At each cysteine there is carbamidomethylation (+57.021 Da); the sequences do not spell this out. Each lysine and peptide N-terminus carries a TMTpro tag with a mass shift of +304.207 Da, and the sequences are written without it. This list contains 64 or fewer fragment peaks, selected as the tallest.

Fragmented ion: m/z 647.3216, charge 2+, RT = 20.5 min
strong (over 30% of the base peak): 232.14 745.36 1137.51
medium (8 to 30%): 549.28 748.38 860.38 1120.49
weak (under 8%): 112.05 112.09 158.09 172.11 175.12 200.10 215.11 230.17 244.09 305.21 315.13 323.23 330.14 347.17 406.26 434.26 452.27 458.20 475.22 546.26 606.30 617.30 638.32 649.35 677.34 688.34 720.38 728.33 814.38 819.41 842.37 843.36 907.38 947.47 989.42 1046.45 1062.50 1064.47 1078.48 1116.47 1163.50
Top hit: EDGAAAQDGR [firm]
Mods: only the fixed ones; Elemental formula: C45[13C]7H85N15[15N]2O21; Mass error: +0.4 ppm; Bond coverage: 9 of 9; Precursor neutral mass: 1292.629 Da
Peaks accounted for:
immonium R-NH3 112.09
y(1)-NH3 158.09
internal AQ-CO 172.11
y(1) 175.12
internal AQ 200.10
y(2)-NH3 215.11
y(2) 232.14
internal QD 244.09
cleaved tag 305.21
internal AQD 315.13
y(3)-NH3 330.14
y(3) 347.17
a(1) 406.26
b(1) 434.26
y(4)-NH3 458.20
y(4) 475.22
y(5) 546.26
b(2) 549.28
b(3) 606.30
y(6) 617.30
prec-H2O²⁺ 638.32
a(4) 649.35
b(4) 677.34
y(7) 688.34
a(5) 720.38
y(8)-NH3 728.33
y(8) 745.36
b(5) 748.38
b(6) 819.41
y(9)-H2O 842.37
y(9)-NH3 843.36
y(9) 860.38
b(7) 947.47
b(8) 1062.50

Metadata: The analysed material came from Mus musculus. Sample conditions: material: chondrocytes; extract: total protein (unenriched); fraction: 01. The peptides result from digestion with trypsin. For these measurements the instrument was Orbitrap Fusion Lumos.